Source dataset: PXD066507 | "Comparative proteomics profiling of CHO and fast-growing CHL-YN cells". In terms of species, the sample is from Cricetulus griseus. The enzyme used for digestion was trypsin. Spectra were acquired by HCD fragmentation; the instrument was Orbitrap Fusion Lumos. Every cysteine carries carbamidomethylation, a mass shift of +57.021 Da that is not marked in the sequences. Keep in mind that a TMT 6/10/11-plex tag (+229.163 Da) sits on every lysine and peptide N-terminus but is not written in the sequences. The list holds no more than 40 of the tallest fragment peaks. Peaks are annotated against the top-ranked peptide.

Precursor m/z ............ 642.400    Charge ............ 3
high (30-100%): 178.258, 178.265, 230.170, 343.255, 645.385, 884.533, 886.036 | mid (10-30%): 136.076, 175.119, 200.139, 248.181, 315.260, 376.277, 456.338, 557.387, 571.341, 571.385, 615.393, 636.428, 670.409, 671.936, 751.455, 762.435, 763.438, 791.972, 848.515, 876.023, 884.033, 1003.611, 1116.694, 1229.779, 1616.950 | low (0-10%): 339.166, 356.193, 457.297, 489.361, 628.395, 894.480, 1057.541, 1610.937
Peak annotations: 230.170 intact tag, 315.260 a1, 343.255 b1, 376.277 y1, 457.297 b2, 489.361 y2, 571.341 b3, 628.395 y6^2, 636.428 y3, 645.385 b7^2, 670.409 b4, 751.455 y4, 791.972 y9^2
Best candidate: INNVFKDFLK [firm, 99%]
Formula: C83[13C]12H152N17[15N]3O21 | Theoretical neutral mass: 1924.1755 Da | Explained intensity: 39% | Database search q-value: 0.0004 | Protein match: Tyrosine-protein kinase (Jak1, A0A8C2LLJ5) | Position in protein: 240-249 | Observed mass: 1924.178 Da | Residues the ladder does not order: F5-K6